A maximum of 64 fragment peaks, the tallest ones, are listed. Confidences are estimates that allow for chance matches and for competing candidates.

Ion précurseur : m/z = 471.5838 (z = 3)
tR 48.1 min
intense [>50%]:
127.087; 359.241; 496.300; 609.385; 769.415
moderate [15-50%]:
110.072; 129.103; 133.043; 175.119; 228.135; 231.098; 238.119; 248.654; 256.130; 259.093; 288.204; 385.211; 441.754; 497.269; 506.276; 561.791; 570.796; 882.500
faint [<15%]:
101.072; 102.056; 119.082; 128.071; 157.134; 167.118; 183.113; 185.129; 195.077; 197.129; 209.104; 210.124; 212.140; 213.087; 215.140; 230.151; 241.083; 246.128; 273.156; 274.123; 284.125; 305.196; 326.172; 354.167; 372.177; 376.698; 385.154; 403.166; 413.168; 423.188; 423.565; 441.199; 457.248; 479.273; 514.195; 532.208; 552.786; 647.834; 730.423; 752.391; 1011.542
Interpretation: TK[+43.0058]EEIC[+57.0215]IHALR - 90%
Formula: C59H101N19O19S | Calculated monoisotopic mass: 1411.7242 Da | Precursor mass error: +3.8 ppm | Bond coverage: 9 of 10 | Protein: 4-hydroxy-tetrahydrodipicolinate reductase (dapB, Q6LYR5) | Position in protein: 201-211 | Protein's organism: Methanococcus maripaludis | Measured neutral mass: 1411.730 Da | Order taken from the database: T1-K2
Interpreted peaks: 175.12 = y1 | 288.20 = y2 | 359.24 = y3 | 496.30 = y4 | 248.65 = y4^2 | 609.39 = y5 | 305.20 = y5^2 | 769.42 = y6 | 385.21 = y6^2 | 882.50 = y7 | 441.75 = y7^2 | 1011.54 = y8 | 506.28 = y8^2 | 570.80 = y9^2 | 273.16 = b2 | 479.27 = y4-NH3 | 752.39 = y6-NH3 | 376.70 = y6-NH3^2 | 497.27 = y8-H2O^2 | 561.79 = y9-H2O^2 | 647.83 = y10-NH3^2 | 256.13 = b2-NH3 | 157.13 = int(AL-CO) | 185.13 = int(AL) | 209.10 = int(HA) | 231.10 = int(EE-CO) | 241.08 = int(EE-H2O) | 246.13 = int(IC[+57.0215]-CO) | 259.09 = int(EE) | 274.12 = int(IC[+57.0215]) | 354.17 = int(EEI-H2O) | 372.18 = int(EEI) | 385.15 = int(EIC[+57.0215]-H2O) | 403.17 = int(EIC[+57.0215]) | 532.21 = int(EEIC[+57.0215]) | 102.06 = Imm-E | 110.07 = Imm-H | 133.04 = Imm-C(cam)

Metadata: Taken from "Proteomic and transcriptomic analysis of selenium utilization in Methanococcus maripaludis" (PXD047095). The sample derives from Methanococcus maripaludis. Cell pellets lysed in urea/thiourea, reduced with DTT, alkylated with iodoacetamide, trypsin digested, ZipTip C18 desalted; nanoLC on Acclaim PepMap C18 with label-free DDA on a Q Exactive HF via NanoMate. Conditions of this sample: strain: JJ (DSM 2067); genome: CP026606; material: cells; medium: McSe medium. The digest was prepared with trypsin. Tandem mass spectra were obtained by HCD.